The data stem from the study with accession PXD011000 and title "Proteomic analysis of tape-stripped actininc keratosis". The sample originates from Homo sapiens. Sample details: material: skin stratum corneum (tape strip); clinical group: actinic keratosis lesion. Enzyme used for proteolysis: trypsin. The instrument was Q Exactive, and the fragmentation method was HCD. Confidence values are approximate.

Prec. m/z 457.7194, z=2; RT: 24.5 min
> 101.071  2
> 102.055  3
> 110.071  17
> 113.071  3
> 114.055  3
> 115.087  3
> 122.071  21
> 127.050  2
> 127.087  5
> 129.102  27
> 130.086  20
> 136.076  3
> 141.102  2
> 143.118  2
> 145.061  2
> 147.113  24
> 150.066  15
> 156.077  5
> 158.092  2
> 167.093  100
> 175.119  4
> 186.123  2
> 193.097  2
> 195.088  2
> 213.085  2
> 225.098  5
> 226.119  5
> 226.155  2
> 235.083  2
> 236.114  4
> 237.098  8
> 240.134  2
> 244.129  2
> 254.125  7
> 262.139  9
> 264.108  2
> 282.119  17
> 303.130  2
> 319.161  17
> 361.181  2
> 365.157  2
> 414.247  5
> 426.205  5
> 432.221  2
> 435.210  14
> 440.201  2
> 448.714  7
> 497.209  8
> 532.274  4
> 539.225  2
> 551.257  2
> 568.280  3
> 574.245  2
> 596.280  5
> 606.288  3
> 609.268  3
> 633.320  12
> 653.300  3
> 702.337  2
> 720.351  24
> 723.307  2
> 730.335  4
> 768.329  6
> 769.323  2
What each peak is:
* 147.113 = y1 +K
* 262.139 = y2 +D
* 319.161 = y3 +G
* 532.274 = y6 +GGV
* 633.320 = y7 +T
* 720.351 = y8 +S
* 282.119 = b2 +H[+57.0215]S
* 497.209 = b5 +TGG
* 596.280 = b6 +V
* 653.300 = b7 +G
* 768.329 = b8 +D
* 129.102 = y1-18
* 130.086 = y1-17
* 244.129 = y2-18
* 702.337 = y8-18
* 264.108 = b2-18
* 365.157 = b3-18
* 167.093 = a1
* 254.125 = a2
* 568.280 = a6
* 448.714 = precursor-18^2
* 303.130 = int(STGG)
* 110.071 = Imm-H
Shortlist:
- H[+57.0215]STGGVGDK, 0.55
- [+57.0215]-HSTGGVGDK, 0.30
Too few site-determining ions to place the modification firmly.
Species: Homo sapiens
Neutral mass: 913.424 Da